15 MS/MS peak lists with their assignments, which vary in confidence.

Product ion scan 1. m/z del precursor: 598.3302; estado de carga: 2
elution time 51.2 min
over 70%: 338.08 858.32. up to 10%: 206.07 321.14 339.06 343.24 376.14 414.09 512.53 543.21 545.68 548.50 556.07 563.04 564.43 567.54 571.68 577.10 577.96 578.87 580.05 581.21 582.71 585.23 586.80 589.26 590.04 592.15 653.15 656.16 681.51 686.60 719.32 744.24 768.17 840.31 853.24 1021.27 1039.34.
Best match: [TMT6plex]-LAELSDYR
Assignment confidence: likely, 75%
Could also be: something else - long shot, 25%
Peak identities: 321.14 is y(2)-NH3, 338.08 is y(2), 543.21 is b(3), 589.26 is parent-H2O^2+, 653.15 is y(5), 858.32 is b(6)

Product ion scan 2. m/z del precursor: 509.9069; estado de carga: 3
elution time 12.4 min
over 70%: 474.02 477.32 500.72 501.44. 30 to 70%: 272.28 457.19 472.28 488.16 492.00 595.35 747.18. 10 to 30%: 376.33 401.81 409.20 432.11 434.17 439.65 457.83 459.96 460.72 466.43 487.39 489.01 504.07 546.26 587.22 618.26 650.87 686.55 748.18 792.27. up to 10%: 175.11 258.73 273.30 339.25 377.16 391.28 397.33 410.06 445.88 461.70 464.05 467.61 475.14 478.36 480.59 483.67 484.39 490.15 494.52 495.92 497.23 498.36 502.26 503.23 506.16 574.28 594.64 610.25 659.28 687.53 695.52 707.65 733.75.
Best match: unidentified

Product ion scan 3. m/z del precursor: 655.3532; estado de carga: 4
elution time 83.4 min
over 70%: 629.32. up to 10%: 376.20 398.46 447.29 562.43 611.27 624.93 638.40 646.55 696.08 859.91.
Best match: unidentified

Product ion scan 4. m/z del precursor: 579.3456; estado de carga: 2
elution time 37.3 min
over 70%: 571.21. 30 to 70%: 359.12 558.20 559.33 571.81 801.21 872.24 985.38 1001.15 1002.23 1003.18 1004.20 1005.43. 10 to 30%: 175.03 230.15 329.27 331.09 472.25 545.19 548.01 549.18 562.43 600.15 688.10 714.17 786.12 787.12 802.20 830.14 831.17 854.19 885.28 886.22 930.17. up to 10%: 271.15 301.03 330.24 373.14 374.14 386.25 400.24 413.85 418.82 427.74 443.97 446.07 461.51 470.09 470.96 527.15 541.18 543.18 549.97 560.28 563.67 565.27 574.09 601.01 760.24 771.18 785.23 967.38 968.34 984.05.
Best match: [TMT6plex]-ELQNGVIR
Assignment confidence: likely, 65%
Could also be: something else - long shot, 35%
Peak identities: 175.03 is y(1), 331.09 is a(1), 359.12 is b(1), 400.24 is y(7)^2+, 472.25 is b(2), 541.18 is y(5)-NH3, 558.20 is y(5), 571.21 is parent-NH3^2+, 600.15 is b(3), 601.01 is b(3) M+1

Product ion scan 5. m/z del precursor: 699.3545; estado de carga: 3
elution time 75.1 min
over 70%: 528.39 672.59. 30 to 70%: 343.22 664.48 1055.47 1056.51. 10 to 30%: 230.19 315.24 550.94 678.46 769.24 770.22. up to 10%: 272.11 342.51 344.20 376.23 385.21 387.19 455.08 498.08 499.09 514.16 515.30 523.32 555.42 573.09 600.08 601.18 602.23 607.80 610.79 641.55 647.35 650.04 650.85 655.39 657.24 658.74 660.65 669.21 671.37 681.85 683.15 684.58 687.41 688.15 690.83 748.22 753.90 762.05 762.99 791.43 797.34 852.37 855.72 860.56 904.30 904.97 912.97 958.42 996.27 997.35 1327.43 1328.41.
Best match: [TMT6plex]-QPEEC[Carbamidomethyl]NLNLPVWDPR
Assignment confidence: likely, 75%
Could also be: something else - long shot, 25%
Peak identities: 272.11 is y(2), 387.19 is y(3), 455.08 is b(2), 550.94 is b(7)^2+, 573.09 is y(4), 607.80 is b(8)^2+, 664.48 is b(9)^2+, 672.59 is y(5), 769.24 is y(6), 770.22 is y(6) M+1, 855.72 is b(12)^2+, 912.97 is b(13)^2+, 1327.43 is b(9), 1328.41 is b(9) M+1

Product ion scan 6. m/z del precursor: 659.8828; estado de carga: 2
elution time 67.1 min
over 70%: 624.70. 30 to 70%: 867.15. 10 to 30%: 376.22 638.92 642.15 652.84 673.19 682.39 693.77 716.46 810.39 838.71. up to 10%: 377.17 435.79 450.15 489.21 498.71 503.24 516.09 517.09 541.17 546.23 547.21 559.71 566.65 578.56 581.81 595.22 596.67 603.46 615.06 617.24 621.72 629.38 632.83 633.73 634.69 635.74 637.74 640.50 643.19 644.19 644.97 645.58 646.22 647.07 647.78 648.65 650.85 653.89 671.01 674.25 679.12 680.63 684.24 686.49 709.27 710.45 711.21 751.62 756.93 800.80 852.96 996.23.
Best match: not identified

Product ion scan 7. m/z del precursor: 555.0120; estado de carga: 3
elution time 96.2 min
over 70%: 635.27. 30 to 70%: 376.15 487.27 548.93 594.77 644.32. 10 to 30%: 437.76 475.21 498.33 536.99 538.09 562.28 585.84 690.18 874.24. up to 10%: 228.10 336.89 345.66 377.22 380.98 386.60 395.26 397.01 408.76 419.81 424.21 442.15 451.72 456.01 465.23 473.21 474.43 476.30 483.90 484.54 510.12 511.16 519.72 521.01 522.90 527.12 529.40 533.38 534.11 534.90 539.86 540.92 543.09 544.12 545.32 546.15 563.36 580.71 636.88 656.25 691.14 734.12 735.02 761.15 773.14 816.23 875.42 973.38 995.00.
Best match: unassigned

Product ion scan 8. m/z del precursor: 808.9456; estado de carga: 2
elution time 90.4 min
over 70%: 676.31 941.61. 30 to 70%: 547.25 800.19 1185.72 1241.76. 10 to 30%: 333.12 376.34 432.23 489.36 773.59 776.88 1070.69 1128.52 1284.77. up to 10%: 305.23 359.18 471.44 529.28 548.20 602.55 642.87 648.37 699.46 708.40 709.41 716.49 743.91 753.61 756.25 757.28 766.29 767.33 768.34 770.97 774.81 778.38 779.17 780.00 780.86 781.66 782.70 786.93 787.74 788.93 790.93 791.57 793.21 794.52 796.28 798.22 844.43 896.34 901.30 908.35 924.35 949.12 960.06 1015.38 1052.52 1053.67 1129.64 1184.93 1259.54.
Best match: none found

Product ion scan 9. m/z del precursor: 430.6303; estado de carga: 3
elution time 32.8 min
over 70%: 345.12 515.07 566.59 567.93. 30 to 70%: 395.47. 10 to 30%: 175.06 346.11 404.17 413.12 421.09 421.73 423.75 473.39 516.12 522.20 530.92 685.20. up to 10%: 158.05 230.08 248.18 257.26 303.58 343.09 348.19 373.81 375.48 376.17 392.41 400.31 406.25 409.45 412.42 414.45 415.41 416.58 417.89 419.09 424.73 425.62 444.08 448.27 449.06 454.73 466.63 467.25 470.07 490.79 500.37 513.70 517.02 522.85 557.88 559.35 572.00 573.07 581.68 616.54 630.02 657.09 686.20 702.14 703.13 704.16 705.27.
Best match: unknown

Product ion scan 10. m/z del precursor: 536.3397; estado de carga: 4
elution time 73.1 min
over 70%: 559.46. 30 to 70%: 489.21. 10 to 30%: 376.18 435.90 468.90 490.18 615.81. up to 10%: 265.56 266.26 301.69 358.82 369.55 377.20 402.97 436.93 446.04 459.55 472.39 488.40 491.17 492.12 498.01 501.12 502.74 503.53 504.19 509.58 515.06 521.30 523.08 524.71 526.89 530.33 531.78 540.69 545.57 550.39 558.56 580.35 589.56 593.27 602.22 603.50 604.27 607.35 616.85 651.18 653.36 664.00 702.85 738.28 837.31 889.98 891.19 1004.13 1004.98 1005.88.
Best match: [TMT6plex]-K[TMT6plex]IQQIHVVSQFK[TMT6plex]
Assignment confidence: toss-up, 60%
Could also be: something else - toss-up, 40%
Peak identities: 376.18 is y(1), 377.20 is y(1) M+1, 402.97 is b(6)^3+, 435.90 is b(7)^3+, 468.90 is y(6)^2+, 523.08 is y(2), 559.46 is a(1), 651.18 is y(3), 653.36 is b(7)^2+, 702.85 is b(8)^2+, 738.28 is y(4)

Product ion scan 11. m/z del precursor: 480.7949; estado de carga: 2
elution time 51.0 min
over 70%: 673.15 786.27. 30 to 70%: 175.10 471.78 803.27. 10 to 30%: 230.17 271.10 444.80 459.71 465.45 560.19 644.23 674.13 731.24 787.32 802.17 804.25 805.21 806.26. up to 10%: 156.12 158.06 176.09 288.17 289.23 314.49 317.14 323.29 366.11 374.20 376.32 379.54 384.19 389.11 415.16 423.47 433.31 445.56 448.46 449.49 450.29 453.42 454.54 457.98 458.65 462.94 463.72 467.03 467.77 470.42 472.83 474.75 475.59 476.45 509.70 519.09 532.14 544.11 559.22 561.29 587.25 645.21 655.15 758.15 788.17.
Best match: unknown

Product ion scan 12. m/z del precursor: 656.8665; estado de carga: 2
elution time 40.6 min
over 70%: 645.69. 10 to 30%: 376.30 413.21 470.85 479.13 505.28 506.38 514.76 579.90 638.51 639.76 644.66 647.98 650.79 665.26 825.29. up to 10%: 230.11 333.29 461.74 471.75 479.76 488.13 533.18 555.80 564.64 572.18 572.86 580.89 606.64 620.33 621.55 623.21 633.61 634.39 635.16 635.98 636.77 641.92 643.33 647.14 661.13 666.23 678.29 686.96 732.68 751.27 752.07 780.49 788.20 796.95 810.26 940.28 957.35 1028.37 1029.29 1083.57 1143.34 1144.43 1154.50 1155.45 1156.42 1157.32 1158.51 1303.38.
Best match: [TMT6plex]-GSGGFGSTGK[TMT6plex]
Assignment confidence: toss-up, 40%
Could also be: something else - toss-up, 60%
Peak identities: 376.30 is y(1), 413.21 is b(3)-H2O or y(6)^2+, 488.13 is b(4), 635.16 is b(5), 647.98 is parent-H2O^2+, 678.29 is y(5), 751.27 is a(7), 825.29 is y(6)

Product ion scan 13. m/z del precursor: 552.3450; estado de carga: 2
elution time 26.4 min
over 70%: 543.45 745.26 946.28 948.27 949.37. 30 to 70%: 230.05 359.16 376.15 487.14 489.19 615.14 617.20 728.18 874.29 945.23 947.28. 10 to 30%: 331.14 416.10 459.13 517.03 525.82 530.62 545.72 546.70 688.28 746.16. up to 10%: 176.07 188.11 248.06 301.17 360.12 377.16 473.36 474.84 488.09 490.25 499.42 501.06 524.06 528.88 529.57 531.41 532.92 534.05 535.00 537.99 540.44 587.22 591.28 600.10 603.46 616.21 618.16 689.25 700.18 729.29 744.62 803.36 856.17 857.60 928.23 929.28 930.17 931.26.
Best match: [TMT6plex]-AGEGALK[TMT6plex]
Assignment confidence: long shot, 30%
Could also be: something else - likely, 70%
Peak identities: 301.17 is b(1), 376.15 is y(1), 377.16 is y(1) M+1, 459.13 is a(3), 487.14 is b(3), 488.09 is b(3) M+1, 489.19 is y(2), 490.25 is y(2) M+1, 543.45 is parent-H2O^2+, 587.22 is a(5), 615.14 is b(5), 616.21 is b(5) M+1, 617.20 is y(4), 618.16 is y(4) M+1, 728.18 is b(6), 803.36 is y(6)

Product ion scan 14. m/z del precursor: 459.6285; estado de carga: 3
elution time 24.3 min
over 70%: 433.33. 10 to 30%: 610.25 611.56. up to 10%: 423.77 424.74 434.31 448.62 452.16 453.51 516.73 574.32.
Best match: no peptide assigned

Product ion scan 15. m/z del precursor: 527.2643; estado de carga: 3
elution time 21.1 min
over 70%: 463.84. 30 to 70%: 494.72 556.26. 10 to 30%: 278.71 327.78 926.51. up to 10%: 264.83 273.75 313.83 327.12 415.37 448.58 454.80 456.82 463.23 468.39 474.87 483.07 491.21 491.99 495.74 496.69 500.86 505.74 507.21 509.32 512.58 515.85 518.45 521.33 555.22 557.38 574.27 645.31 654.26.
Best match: [TMT6plex]-SRT[Phospho]PPSAPSQSR
Assignment confidence: toss-up, 60%
Could also be: something else - toss-up, 40%
Peak identities: 278.71 is b(3)-H3PO4^2+, 415.37 is y(8)^2+, 463.84 is y(9)^2+, 494.72 is parent-H3PO4^3+, 521.33 is parent-H2O^3+, 556.26 is b(3)-H3PO4, 557.38 is b(3)-H3PO4 M+1, 574.27 is y(5), 926.51 is y(9)

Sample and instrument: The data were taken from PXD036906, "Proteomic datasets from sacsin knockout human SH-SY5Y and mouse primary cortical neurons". The sample derives from Mus musculus. The enzyme used for digestion was trypsin. MS/MS fragmentation: CID. Fragments were measured at unit resolution, so match them within 0.5 m/z.